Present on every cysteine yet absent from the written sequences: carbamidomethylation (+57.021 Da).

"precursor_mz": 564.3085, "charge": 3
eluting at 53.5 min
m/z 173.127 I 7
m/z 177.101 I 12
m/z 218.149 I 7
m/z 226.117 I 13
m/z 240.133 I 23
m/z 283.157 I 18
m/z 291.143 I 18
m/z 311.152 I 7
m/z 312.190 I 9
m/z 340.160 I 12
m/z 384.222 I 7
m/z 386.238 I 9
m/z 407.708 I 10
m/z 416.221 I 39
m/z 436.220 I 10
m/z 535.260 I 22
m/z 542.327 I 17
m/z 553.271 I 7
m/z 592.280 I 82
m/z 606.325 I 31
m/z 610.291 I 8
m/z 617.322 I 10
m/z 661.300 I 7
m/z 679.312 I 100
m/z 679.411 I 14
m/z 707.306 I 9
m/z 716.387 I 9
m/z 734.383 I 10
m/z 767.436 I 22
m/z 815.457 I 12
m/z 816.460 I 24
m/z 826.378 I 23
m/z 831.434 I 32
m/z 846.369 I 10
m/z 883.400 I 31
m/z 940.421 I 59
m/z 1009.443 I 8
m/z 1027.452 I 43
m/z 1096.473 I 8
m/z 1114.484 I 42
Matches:
1) [+43.0058]-KLTPITYPQGLAM[+15.9949]AK 30%
2) K[+43.0058]LTPITYPQGLAM[+15.9949]AK 5%
3) something else 65%
Neutral mass: 1689.904 Da
Fragment ions (top candidate): 416.22 [y8^2+], 831.43 [y8], 606.33 [y6], 767.44 [y8-CH4SO], 542.33 [y6-CH4SO], 679.41 [b6-H2O], 407.71 [y8-NH3^2+], 436.22 [y4], 734.38 [y7], 386.24 [b3], 384.22 [y8-CH4SO^2+], 218.15 [y2]

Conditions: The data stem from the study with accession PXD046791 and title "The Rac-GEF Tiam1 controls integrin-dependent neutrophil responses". Sampled organism(s): Mus musculus. Experimental condition: material: neutrophils; treatment: fMLP; bait GST-Rac1-G15A; extract: GST-Rac1-G15A pull-down, high-pH reversed-phase fractions. Proteolytic enzyme: trypsin. MS2 spectra: HCD, acquired on Orbitrap Fusion Lumos.